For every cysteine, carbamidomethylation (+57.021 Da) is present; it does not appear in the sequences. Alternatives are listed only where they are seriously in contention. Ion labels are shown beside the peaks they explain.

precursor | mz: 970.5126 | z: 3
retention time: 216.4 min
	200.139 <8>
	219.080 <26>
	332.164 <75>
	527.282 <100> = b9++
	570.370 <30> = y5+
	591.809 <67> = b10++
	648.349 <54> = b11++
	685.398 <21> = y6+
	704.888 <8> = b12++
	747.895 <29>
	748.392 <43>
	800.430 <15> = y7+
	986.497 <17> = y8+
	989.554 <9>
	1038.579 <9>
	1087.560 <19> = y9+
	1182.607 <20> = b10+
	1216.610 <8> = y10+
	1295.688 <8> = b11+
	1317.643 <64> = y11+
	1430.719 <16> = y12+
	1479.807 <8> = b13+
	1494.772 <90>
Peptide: IADRIEQNLELLAITETWDN[+0.9840]GKPIR
Confidence: 50%
Also possible: IADRIEQNLEILAITETWDN[+0.9840]GKPIR, 50%

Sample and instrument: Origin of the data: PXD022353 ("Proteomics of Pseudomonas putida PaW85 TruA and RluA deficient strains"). The origin of the sample is Pseudomonas putida KT2440. The protein sample was treated with trypsin for digestion. The spectra were recorded on LTQ Orbitrap XL.